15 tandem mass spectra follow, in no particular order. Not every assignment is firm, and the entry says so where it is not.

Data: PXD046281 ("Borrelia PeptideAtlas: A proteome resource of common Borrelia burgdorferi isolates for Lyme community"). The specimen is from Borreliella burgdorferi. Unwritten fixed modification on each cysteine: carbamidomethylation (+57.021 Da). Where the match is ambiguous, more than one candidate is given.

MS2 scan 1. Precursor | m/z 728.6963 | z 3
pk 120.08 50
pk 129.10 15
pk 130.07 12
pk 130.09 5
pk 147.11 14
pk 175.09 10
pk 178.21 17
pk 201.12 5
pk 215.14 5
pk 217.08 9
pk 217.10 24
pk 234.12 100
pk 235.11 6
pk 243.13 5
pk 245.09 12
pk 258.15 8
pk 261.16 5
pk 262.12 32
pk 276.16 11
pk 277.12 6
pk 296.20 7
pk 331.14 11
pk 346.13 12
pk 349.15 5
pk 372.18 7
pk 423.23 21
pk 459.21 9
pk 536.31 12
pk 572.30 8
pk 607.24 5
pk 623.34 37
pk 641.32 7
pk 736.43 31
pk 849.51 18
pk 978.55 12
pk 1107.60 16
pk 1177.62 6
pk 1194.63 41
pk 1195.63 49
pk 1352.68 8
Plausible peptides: unassigned

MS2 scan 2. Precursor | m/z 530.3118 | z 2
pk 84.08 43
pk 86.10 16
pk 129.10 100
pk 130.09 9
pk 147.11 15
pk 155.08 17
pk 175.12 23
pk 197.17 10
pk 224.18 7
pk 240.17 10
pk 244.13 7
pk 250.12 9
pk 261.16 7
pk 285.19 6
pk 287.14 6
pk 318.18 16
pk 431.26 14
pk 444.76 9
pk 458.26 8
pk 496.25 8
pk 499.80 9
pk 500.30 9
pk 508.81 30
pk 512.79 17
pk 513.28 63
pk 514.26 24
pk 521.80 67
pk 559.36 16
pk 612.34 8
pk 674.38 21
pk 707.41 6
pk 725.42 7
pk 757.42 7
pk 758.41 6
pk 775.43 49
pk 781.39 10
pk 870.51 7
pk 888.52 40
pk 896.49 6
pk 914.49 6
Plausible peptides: none found

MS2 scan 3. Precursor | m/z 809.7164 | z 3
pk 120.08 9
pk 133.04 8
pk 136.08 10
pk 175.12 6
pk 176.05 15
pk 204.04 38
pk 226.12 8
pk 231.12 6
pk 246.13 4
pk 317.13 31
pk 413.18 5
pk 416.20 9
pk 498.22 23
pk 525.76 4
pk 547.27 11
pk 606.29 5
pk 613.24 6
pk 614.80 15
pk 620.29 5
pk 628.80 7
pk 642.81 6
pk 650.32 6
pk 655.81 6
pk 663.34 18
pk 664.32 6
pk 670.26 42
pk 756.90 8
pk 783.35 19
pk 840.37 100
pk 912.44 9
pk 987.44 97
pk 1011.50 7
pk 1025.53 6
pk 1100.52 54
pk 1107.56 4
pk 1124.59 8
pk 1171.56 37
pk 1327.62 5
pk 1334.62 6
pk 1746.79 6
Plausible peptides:
1. (ac)-CLVKHPSN(deam)NYALFGLGDCYR | 50%
2. (ac)-CLVKHPSNN(deam)YALFGLGDCYR | 35%
3. other | 15%
Peak annotations (first sequence):
175.12 → y1
498.22 → y3
613.24 → y4
670.26 → y5
783.35 → y6
840.37 → y7
987.44 → y8
1100.52 → y9
1171.56 → y10
1334.62 → y11
1327.62 → b11
120.08 → immonium F
133.04 → immonium C(cam)
136.08 → immonium Y

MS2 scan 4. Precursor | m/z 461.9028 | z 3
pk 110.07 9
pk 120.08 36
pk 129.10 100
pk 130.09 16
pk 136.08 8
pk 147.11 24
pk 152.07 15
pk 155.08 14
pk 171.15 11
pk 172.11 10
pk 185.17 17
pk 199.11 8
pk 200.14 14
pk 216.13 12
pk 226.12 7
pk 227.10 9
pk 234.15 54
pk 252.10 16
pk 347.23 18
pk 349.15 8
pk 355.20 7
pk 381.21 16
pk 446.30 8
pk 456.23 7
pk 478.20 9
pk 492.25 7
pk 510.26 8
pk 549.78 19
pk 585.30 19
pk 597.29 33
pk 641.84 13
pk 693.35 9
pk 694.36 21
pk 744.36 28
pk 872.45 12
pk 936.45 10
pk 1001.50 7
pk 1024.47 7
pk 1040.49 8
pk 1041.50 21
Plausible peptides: no peptide assigned

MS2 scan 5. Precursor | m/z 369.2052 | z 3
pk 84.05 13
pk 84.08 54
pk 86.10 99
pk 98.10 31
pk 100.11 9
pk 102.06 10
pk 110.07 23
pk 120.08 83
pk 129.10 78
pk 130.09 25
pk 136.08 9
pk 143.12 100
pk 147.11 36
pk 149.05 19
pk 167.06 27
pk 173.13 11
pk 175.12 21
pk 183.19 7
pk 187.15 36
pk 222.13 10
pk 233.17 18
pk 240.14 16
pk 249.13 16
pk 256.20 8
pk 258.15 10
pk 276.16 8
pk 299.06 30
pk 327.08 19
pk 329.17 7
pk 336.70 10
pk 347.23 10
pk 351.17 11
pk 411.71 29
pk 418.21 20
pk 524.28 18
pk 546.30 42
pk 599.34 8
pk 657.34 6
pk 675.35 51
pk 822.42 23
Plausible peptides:
1. (ac)-KLFDHYIK | 99%
Bonds covered: 3 of 7
Peak annotations:
147.11 → y1
675.35 → y5
822.42 → y6
411.71 → y6^2
129.10 → y1-H2O
130.09 → y1-NH3
657.34 → y5-H2O
329.17 → y5-H2O^2
143.12 → a1
256.20 → a2
84.08 → immonium K-NH3
86.10 → immonium L/I
110.07 → immonium H
120.08 → immonium F
136.08 → immonium Y

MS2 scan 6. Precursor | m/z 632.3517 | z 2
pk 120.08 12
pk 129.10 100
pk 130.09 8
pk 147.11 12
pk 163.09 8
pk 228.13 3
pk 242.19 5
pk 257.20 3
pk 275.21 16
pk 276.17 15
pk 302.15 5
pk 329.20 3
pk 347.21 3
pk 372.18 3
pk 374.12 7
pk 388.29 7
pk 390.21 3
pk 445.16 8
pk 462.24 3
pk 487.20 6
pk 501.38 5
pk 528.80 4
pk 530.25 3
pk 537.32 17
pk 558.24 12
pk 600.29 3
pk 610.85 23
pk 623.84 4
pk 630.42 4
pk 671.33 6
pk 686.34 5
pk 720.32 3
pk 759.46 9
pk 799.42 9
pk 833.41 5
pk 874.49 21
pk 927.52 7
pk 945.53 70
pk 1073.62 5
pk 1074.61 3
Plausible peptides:
1. (ac)-FKADEELLKK picked at isotope +1 | 90%
Bonds covered: 9 of 9
Peak annotations:
147.11 → y1
275.21 → y2
388.29 → y3
501.38 → y4
630.42 → y5
759.46 → y6
874.49 → y7
945.53 → y8
1073.62 → y9
537.32 → y9^2
129.10 → y1-H2O
130.09 → y1-NH3
257.20 → y2-H2O
927.52 → y8-H2O
528.80 → y9-NH3^2
242.19 → int LK
372.18 → int EEL
374.12 → int DEE
445.16 → int ADEE
487.20 → int DEEL
120.08 → immonium F
1074.61 → y9 M+1

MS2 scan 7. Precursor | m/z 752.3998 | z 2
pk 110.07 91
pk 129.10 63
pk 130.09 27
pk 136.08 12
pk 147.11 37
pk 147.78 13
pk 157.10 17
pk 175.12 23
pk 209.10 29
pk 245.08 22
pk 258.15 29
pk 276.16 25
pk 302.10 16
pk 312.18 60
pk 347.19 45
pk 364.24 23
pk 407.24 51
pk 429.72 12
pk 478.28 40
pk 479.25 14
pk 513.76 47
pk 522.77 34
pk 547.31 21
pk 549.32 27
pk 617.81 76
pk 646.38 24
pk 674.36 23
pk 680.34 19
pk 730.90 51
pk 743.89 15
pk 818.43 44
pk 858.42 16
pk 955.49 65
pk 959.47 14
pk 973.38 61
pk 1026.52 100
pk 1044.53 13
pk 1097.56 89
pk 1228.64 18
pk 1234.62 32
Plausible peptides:
1. (ac)-LIHAAHGDVSLAEK picked at isotope +1 | 99%
Bonds covered: 11 of 13
Peak annotations:
147.11 → y1
276.16 → y2
347.19 → y3
547.31 → y5
646.38 → y6
818.43 → y8
955.49 → y9
1026.52 → y10
513.76 → y10^2
1097.56 → y11
1234.62 → y12
617.81 → y12^2
674.36 → y13^2
129.10 → y1-H2O
130.09 → y1-NH3
258.15 → y2-H2O
209.10 → int HA
110.07 → immonium H

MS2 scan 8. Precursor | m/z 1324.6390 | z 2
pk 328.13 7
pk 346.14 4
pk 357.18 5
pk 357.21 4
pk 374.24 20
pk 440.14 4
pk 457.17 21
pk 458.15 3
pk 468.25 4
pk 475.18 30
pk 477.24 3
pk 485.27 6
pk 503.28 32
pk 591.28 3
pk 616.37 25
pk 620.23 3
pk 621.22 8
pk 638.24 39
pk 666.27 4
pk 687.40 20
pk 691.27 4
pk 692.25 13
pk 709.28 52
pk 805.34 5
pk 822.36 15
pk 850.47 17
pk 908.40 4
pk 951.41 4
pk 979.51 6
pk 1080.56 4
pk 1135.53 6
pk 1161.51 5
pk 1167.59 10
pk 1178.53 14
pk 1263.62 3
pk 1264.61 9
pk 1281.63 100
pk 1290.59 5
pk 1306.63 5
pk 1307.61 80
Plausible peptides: unidentified

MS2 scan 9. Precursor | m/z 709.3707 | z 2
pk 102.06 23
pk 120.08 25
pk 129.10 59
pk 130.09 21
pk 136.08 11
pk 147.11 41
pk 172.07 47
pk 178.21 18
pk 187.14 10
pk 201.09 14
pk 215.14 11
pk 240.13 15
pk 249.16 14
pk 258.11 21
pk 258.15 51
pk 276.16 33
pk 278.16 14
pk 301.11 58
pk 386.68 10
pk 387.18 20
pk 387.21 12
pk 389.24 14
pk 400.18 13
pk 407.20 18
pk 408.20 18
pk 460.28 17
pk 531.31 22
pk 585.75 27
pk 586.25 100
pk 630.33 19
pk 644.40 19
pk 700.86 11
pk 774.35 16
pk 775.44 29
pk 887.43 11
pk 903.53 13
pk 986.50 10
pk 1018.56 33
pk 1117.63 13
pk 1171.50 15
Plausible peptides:
1. (ac)-GAEVDKMIAAIEK picked at isotope +1 | 90%
Bonds covered: 10 of 12
Peak annotations:
147.11 → y1
276.16 → y2
389.24 → y3
460.28 → y4
531.31 → y5
644.40 → y6
775.44 → y7
903.53 → y8
1018.56 → y9
1117.63 → y10
387.18 → b7^2
129.10 → y1-H2O
130.09 → y1-NH3
258.15 → y2-H2O
387.21 → int MIAA
102.06 → immonium E

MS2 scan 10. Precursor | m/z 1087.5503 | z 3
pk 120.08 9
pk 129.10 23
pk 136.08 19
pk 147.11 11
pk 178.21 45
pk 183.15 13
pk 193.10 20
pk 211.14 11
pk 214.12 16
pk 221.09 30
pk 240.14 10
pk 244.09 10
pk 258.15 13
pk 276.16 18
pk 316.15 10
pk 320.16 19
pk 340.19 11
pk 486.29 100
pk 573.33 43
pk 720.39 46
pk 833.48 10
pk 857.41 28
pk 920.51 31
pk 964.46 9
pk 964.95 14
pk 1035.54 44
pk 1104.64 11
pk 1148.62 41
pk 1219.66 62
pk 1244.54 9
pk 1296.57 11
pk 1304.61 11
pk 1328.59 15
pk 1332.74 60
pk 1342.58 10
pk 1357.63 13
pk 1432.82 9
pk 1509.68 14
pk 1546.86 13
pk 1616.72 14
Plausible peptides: no confident match

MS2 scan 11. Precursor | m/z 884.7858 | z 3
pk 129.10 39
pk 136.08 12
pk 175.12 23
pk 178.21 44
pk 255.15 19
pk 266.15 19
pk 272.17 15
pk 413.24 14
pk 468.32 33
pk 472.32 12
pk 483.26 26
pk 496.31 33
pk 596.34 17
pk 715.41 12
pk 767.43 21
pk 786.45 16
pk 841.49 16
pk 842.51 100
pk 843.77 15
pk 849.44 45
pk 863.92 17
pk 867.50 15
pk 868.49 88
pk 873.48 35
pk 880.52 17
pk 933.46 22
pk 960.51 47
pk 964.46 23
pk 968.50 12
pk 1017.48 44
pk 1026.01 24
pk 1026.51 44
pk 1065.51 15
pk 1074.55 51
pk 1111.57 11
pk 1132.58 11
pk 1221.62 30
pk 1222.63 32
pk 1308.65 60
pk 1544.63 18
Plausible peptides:
1. (ac)-ISM(ox)LVDGVLDDKSFNSSANEALLR | 90%
Bonds covered: 11 of 23
Peak annotations:
175.12 → y1
472.32 → y4
715.41 → y6
786.45 → y7
873.48 → y8
960.51 → y9
1074.55 → y10
1221.62 → y11
1308.65 → y12
968.50 → y18^2
1026.01 → y19^2
1017.48 → b19-H2O^2
1026.51 → y19^2 M+1
1222.63 → y11 M+1

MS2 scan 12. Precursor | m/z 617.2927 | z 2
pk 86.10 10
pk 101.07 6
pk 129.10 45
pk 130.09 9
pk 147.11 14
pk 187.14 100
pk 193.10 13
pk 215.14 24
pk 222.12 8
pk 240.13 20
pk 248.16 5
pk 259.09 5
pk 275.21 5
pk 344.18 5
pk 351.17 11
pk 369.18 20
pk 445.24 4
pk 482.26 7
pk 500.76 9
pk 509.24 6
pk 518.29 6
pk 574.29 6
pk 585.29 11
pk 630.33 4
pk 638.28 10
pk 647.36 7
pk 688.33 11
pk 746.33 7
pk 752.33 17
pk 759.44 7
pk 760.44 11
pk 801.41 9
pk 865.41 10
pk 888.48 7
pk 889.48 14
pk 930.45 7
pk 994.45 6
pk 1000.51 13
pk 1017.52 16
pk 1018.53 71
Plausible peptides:
1. (pyro)-QKELNENM(ox)TK | 99%
Bonds covered: 7 of 9
Peak annotations:
147.11 → y1
248.16 → y2
509.24 → y4
638.28 → y5
752.33 → y6
865.41 → y7
994.45 → y8
240.13 → b2
369.18 → b3
482.26 → b4
129.10 → y1-H2O
130.09 → y1-NH3
445.24 → y4-CH4SO
574.29 → y5-CH4SO
688.33 → y6-CH4SO
801.41 → y7-CH4SO
930.45 → y8-CH4SO
222.12 → b2-H2O
351.17 → b3-H2O
585.29 → precursor-CH4SO^2
86.10 → immonium L/I
101.07 → immonium Q

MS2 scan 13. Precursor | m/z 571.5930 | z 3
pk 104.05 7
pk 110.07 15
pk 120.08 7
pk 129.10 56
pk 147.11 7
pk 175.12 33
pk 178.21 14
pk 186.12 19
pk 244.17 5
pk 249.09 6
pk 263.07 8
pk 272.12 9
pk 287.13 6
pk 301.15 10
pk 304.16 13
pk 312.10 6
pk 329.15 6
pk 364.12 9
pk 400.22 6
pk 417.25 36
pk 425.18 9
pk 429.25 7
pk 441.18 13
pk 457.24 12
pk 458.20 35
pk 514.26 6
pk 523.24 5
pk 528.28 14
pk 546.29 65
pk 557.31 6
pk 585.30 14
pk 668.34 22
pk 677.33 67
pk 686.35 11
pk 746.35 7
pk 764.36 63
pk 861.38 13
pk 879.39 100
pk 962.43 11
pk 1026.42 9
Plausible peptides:
1. GKDGVGATM(ox)DSMELER picked at isotope +1 | 99%
Bonds covered: 13 of 15
Peak annotations:
175.12 → y1
304.16 → y2
417.25 → y3
546.29 → y4
677.33 → y5
764.36 → y6
879.39 → y7
1026.42 → y8
186.12 → b2
301.15 → b3
457.24 → b5
514.26 → b6
585.30 → b7
686.35 → b8
287.13 → y2-NH3
400.22 → y3-NH3
528.28 → y4-H2O
746.35 → y6-H2O
861.38 → y7-H2O
962.43 → y8-CH4SO
668.34 → b8-H2O
429.25 → a5
557.31 → a7
249.09 → int TM(ox)
263.07 → int M(ox)D
272.12 → int DGV
329.15 → int DGVG
364.12 → int TM(ox)D
104.05 → immonium M

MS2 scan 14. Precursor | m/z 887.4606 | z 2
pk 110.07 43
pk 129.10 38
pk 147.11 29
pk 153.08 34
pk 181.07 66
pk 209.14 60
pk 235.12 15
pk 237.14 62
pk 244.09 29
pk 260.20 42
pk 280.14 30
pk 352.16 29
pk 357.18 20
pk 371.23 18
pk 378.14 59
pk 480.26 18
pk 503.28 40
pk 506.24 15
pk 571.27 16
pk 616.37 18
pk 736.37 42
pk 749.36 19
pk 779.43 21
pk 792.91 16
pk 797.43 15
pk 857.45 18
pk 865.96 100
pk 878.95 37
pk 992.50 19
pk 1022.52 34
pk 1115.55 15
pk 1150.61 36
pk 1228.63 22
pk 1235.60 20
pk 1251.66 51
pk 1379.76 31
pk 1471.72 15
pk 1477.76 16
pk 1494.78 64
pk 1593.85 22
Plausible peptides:
1. (ac)-HVDKTKNEYINEIK picked at isotope +1 | 99%
Bonds covered: 11 of 13
Peak annotations:
147.11 → y1
260.20 → y2
503.28 → y4
616.37 → y5
779.43 → y6
1022.52 → y8
1150.61 → y9
1251.66 → y10
1379.76 → y11
1494.78 → y12
1593.85 → y13
797.43 → y13^2
129.10 → y1-H2O
371.23 → y3-H2O
1477.76 → y12-NH3
357.18 → int INE
110.07 → immonium H

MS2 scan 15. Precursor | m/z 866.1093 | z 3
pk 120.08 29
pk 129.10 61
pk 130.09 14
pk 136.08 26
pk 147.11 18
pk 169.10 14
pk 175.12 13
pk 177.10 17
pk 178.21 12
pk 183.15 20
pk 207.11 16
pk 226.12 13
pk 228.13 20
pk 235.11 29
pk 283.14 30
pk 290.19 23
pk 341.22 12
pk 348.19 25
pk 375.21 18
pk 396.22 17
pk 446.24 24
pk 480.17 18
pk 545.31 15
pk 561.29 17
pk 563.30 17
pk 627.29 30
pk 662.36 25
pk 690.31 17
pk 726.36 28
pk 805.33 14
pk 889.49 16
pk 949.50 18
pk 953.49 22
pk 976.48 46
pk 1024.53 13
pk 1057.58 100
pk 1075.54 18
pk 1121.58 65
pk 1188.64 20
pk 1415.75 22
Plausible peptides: unknown